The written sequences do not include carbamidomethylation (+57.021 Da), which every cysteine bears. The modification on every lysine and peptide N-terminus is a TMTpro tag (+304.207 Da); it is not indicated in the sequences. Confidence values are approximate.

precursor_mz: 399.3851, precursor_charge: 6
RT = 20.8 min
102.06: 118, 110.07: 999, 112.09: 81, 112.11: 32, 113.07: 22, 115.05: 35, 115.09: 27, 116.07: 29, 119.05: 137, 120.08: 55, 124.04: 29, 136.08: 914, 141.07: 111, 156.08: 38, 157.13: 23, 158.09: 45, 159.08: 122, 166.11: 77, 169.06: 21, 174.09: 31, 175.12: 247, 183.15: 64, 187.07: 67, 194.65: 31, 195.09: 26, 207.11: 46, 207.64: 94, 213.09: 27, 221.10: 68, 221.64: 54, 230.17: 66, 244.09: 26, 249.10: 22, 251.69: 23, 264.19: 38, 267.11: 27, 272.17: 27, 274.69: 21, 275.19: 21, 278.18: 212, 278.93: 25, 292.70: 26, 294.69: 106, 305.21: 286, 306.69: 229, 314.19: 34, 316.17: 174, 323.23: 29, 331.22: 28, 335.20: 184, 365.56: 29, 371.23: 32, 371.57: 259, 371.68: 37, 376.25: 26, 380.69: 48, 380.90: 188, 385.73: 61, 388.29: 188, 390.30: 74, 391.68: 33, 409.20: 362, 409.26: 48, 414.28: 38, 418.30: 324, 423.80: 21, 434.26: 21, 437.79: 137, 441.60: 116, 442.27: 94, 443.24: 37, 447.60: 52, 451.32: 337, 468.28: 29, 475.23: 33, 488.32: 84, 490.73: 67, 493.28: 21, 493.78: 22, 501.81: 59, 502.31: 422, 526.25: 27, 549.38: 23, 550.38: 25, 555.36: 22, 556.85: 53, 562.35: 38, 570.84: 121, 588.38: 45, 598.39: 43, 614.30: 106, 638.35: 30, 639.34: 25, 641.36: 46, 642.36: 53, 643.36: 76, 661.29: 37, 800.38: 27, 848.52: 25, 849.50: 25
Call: HKEHISAYGEGNERR (secure)
PTMs: only the fixed ones
Calculated monoisotopic mass: 2390.2700 Da
Precursor mass error: -1.3 ppm
Bond coverage: 11 of 14
Fragment assignments:
175.12 → y1
331.22 → y2
166.11 → y2 2+
316.17 → y5 2+
380.69 → y6 2+
409.20 → y7 2+
490.73 → y8 2+
526.25 → y9 2+
442.27 → b1
221.64 → b1 2+
437.79 → b2 2+
502.31 → b3 2+
570.84 → b4 2+
380.90 → b4 3+
447.60 → b6 3+
158.09 → y1-NH3
314.19 → y2-NH3
443.24 → y3-NH3
614.30 → y5-NH3
371.68 → y6-H2O 2+
414.28 → a1
141.07 → internal SA-H2O
159.08 → internal SA
169.06 → internal GE-H2O
187.07 → internal GE
244.09 → internal NE
249.10 → internal EH-H2O
267.11 → internal EH
562.35 → internal KE
102.06 → immonium E
110.07 → immonium H
112.09 → immonium R-NH3
136.08 → immonium Y
305.21 → cleaved tag

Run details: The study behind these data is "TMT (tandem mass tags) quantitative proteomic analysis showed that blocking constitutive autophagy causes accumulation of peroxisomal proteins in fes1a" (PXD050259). The sample under study is from Arabidopsis thaliana. Conditions of this sample: material: seedlings; medium: MS solid medium. The digesting enzyme was trypsin. The instrument in this experiment was Q Exactive HF; ions were fragmented by HCD.